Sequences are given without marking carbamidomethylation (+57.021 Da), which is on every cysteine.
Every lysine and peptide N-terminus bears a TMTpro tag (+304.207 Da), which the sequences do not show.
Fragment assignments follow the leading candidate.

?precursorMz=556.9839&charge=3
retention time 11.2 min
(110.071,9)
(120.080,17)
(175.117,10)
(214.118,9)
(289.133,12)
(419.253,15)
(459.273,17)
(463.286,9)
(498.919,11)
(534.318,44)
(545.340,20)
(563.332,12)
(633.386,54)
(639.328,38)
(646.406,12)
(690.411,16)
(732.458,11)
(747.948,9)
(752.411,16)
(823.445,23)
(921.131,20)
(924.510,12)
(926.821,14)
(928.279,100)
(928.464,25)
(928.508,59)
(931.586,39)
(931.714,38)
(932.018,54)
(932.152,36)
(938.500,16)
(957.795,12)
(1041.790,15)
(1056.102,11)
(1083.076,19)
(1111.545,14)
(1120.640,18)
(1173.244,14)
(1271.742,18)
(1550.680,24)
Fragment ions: 175.117 = y1, 289.133 = y2-NH3, 463.286 = b2, 534.318 = b3, 633.386 = b4, 639.328 = y5, 732.458 = b5, 752.411 = y6, 823.445 = y7
Best hit: SAAVVNAIGLYMR, confident
Mods: only the fixed ones | Matched intensity: 23% | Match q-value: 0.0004 | From protein: Rho guanine nucleotide exchange factor 1 (ARHGEF1, Q92888) | Protein positions: 215-227 | Measured neutral mass: 1667.930 Da | Residues whose order the peaks leave open: S1-A2, G9-M12

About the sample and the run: The sample originates from Homo sapiens. Digestion was done with trypsin. Mass spectrometer: Orbitrap Astral. Fragmentation method: HCD.